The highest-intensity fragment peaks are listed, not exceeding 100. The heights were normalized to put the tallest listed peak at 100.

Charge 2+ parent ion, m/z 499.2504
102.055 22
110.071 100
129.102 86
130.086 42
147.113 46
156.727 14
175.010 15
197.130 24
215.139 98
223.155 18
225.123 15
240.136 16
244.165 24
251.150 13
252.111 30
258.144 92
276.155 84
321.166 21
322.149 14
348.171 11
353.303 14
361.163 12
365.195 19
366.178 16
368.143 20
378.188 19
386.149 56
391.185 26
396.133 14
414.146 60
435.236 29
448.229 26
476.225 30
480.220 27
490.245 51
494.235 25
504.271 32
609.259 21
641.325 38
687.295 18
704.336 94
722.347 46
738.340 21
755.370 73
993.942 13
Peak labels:
y1: 147.113
y2: 276.155
y3: 391.185
y4: 504.271
y5: 641.325
y5²⁺: 321.166
y6: 755.370
y6²⁺: 378.188
b4: 494.235
b6: 722.347
y1-H2O: 129.102
y1-NH3: 130.086
y2-H2O: 258.144
y6-NH3: 738.340
b2-H2O: 225.123
b4-H2O: 476.225
b6-H2O: 704.336
a1: 102.055
a2: 215.139
prec-H2O²⁺: 490.245
int. HL-CO: 223.155
int. HL: 251.150
int. NH: 252.111
int. INH: 365.195
int. HLD: 366.178
int. NHLD: 480.220
imm(H): 110.071
Proposed peptide: EINHLDEK
Match probability: 0.99
PTMs: none
Elemental formula: C42H68N12O16
Mass error: -1.4 ppm
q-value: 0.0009
Neutral mass: 996.486 Da
Residues the ladder does not order: E1-I2

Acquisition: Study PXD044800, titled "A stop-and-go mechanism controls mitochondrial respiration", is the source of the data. Sample origin: Saccharomyces cerevisiae. Conditions of this sample: material: mitochondria. Enzymatic digestion was performed using trypsin. Note that the instrument was Orbitrap Exploris 480.